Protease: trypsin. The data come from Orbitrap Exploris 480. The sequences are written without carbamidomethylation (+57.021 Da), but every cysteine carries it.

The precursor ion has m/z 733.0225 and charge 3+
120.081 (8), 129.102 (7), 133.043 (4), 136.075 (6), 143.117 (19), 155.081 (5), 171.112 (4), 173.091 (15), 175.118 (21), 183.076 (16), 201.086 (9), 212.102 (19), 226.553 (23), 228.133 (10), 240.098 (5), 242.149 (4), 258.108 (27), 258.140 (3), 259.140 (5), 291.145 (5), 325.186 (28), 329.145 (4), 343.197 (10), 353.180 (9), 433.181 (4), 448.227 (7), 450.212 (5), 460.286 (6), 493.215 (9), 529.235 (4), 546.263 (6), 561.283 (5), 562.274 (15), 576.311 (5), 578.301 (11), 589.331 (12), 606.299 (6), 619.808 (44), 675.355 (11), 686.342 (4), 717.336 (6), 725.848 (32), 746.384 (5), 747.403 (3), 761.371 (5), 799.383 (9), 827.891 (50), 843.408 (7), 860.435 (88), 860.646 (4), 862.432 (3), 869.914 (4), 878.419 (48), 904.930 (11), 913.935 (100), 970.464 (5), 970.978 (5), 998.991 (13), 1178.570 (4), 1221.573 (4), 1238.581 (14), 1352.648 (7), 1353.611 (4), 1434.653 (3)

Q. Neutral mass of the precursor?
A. Subtract 1.00728 from the m/z and multiply the result by 3: 2196.046 Da.

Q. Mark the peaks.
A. 175.118 y1 +R, 460.286 y4 +AIT, 589.331 y5 +E, 761.371 y7 +GD, 619.808 y11++, 725.848 y13++ +PD, 799.383 y14++ +F, 827.891 y15++ +G, 878.419 y16++ +T, 913.935 y17++ +A, 970.464 y18++ +I, 998.991 y19++ +G, 201.086 b2 +EA, 258.108 b3 +G, 259.140 y2-NH3, 686.342 y6-H2O, 1221.573 y11-NH3, 717.336 y13-NH3++, 869.914 y16-NH3++, 904.930 y17-H2O++, 183.076 b2-H2O, 240.098 b3-H2O, 353.180 b4-H2O, 173.091 a2, 143.117 GI-CO internal, 171.112 GI internal, 242.149 AGI internal, 343.197 GIAT internal, 120.081 imm F, 136.075 imm Y

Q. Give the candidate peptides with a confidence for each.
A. {"EAGIATGFPDGTYRGDEAITR": 0.99}

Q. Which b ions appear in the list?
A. b2 and b3.

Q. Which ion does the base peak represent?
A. The ion observed at m/z 913.935 is y17++. It represents the last 17 residues (ATGFPDGTYRGDEAITR), charge 2+.

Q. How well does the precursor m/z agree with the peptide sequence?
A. The deviation from the calculated m/z of 733.0222 is +0.4 ppm.

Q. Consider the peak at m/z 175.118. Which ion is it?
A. The identity of the m/z 175.118 peak is y1: the last residue (R), charge 1+.